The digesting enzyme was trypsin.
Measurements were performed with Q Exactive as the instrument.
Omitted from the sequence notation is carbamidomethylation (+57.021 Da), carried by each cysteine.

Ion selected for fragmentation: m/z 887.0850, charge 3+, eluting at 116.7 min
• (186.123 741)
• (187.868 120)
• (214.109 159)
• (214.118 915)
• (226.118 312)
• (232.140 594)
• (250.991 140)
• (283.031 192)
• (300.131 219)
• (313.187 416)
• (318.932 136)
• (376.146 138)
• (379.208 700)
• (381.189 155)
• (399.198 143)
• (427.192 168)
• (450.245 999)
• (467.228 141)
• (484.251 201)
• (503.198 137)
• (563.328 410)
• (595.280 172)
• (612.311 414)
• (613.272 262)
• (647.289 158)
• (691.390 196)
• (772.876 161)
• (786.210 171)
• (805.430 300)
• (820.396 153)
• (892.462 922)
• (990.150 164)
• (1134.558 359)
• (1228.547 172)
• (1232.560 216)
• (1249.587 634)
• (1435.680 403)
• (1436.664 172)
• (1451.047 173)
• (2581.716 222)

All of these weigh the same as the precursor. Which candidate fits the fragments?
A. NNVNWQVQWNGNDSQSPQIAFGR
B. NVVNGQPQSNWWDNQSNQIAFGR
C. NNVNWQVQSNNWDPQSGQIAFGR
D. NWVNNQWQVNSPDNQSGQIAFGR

Select B (NVVNGQPQSNWWDNQSNQIAFGR).

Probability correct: 0.99
Peaks accounted for: {"186.123": "a2", "214.118": "b2", "226.118": "int. QP", "232.140": "y2", "300.131": "int. NGQ", "313.187": "b3", "379.208": "y3", "399.198": "int. VNGQ", "427.192": "int. PQSN", "450.245": "y4", "467.228": "b5-NH3", "484.251": "b5", "563.328": "y5", "595.280": "b6-NH3", "612.311": "b6", "613.272": "int. PQSNW", "691.390": "y6", "805.430": "y7", "820.396": "b8-NH3", "892.462": "y8", "1134.558": "y10", "1232.560": "y11-NH3", "1249.587": "y11", "1435.680": "y12"}